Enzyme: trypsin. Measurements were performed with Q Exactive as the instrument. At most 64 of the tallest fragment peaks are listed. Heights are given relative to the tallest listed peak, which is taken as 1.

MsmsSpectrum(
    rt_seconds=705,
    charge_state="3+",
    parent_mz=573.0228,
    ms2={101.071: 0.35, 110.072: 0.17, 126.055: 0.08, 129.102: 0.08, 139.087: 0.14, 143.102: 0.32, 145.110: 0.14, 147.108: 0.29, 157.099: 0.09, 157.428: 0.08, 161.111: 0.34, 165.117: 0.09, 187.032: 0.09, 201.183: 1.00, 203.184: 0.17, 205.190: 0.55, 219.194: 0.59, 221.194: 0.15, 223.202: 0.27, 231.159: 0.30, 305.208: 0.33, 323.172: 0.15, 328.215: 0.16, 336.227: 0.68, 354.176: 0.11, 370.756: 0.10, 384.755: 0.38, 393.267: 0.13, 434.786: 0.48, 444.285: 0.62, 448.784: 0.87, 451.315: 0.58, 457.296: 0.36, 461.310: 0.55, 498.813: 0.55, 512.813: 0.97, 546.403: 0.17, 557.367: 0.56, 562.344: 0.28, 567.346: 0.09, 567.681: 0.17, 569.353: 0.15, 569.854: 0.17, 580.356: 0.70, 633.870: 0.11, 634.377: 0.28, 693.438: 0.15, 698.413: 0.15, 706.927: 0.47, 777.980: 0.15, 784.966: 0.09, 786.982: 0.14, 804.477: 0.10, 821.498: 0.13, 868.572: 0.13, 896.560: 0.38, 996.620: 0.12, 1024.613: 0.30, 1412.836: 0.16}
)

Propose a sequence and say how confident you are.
{"[+304.2054]-RLPPQQIEK[+304.2054]": "99%"}

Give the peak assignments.
Imm-Q (101.07), b1^2+ (231.16), cleaved tag (305.21), b3^2+ (336.23), int PQQ (354.18), b4^2+ (384.76), b5^2+ (448.78), y1 (451.32), b1 (461.31), b6^2+ (512.81), a2 (546.40), b2-NH3 (557.37), y2-H2O (562.34), prec-NH3^3+ (567.35), prec-NH3^3+ isotope (567.68), b7^2+ (569.35), b7^2+ isotope (569.85), y2 (580.36), b8^2+ (633.87), y3 (693.44), y4-NH3 (804.48), y4 (821.50), b5 (896.56), a6 (996.62), b6 (1024.61)

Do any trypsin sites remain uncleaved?
Missed sites: 1, after R1.

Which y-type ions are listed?
y1, y2, y3 and y4.

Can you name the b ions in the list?
b1, b3, b4, b5, b6, b7 and b8.